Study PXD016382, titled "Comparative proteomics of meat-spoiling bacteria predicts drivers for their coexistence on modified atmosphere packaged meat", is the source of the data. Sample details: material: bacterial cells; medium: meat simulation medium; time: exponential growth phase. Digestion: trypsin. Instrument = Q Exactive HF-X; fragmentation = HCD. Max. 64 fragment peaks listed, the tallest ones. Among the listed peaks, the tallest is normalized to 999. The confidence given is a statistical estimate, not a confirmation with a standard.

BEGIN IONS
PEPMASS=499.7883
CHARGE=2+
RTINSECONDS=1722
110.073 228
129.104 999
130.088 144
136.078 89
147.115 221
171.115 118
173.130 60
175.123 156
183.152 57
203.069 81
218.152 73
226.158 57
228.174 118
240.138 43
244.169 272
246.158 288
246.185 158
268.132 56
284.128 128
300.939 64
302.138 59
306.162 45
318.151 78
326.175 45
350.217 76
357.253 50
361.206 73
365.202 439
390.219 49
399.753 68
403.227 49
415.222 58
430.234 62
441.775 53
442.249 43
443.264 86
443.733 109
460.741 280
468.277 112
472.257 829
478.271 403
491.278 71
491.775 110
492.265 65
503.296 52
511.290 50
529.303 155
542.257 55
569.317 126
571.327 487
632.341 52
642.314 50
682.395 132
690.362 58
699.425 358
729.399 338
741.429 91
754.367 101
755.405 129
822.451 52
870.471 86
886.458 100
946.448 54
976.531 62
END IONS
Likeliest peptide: KEATPDIPK (highly likely)
Monoisotopic mass: 997.5444 Da
Share of listed intensity explained: 24%
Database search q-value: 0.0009
Residues the ladder does not order: A3-T4, P5-D6
Assignments: 147.12 is y(1); 244.17 is y(2); 357.25 is y(3); 741.43 is y(7); 870.47 is y(8); 430.23 is b(4); 642.31 is b(6); 755.41 is b(7); 129.10 is y(1)-H2O; 130.09 is y(1)-NH3; 226.16 is y(2)-H2O; 240.14 is b(2)-H2O; 491.28 is p-NH3²⁺